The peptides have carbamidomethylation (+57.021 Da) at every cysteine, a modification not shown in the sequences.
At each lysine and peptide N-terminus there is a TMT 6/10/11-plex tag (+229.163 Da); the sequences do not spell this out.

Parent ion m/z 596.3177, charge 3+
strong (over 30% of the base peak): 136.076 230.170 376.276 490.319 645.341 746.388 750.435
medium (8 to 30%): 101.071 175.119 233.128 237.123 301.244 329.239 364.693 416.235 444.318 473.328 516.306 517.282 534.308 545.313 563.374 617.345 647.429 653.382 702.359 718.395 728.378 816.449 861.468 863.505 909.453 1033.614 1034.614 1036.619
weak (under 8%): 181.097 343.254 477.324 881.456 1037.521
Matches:
* ADTQTYQPYNK (99%)
Calculated mass: 1785.9303 Da
Species: Rattus norvegicus
Measured neutral mass: 1785.931 Da
Peaks accounted for: imm Q = 101.071, imm Y = 136.076, cleaved tag = 230.170, y(1) = 376.276, b(2) = 416.235, y(2) = 490.319, b(3) = 517.282, a(4) = 617.345, b(4) = 645.341, y(3) = 653.382, a(5) = 718.395, b(5)-H2O = 728.378, b(5) = 746.388, y(4) = 750.435, y(5)-NH3 = 861.468, a(6) = 881.456, b(6) = 909.453

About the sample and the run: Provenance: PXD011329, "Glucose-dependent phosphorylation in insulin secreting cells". Organism of origin: Rattus norvegicus. Sample details: strain: INS-1E; material: cell lysate; medium: Krebs-Ringer bicarbonate HEPES buffer; multiplexed conditions: high glucose 16.7 mM and low glucose 2.5 mM at 5, 30 and 60 min. The proteins had been digested by trypsin. Acquisition was done on LTQ Orbitrap Elite.